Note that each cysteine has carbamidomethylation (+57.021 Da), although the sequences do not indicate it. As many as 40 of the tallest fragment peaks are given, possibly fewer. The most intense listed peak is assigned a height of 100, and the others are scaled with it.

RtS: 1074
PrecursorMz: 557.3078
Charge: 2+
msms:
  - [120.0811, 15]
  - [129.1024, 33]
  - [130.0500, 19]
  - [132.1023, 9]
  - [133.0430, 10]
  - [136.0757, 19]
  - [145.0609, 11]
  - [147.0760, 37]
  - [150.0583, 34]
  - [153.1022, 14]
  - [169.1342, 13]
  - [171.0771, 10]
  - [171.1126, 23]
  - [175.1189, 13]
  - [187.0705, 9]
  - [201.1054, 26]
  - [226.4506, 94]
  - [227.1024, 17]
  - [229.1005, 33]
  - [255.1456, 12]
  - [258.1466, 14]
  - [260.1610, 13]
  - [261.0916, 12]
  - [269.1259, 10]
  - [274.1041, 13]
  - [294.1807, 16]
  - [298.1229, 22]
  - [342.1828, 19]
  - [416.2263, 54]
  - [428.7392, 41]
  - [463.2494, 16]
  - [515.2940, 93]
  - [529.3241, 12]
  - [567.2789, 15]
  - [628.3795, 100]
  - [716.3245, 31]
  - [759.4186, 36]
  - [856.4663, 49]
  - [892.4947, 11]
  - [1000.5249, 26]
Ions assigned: 145.06: internal GS | 153.10: b2-H2O | 171.11: b2 | 175.12: y1 | 201.11: internal PM-CO | 229.10: internal PM | 255.15: y2-NH3 | 258.15: b3 | 342.18: internal PMI | 416.23: y4 | 428.74: y8++ | 463.25: y9-H2O++ | 515.29: y5 | 628.38: y6 | 759.42: y7 | 856.47: y8 | 1000.52: y10
Best hit: LGSPMIVGSPR
Confidence: 99%
Alternative assignments: -
PTMs: none | Chemical formula: C48H84N14O14S | Precursor mass error: -0.2 ppm | Share of listed intensity explained: 55% | Backbone bonds with an ion: 8 of 10 | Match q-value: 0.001 | From protein: Myeloid-associated differentiation marker (MYADM, Q96S97) | Protein positions: 20-30 | Taxon: Homo sapiens | Measured neutral mass: 1112.601 Da

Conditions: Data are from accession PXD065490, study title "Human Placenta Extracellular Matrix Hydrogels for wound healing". Organism(s): Homo sapiens. Recorded for this sample: material: decellularized placental extracellular matrix. The proteins were cleaved with trypsin. For these measurements the instrument was Orbitrap Exploris 480.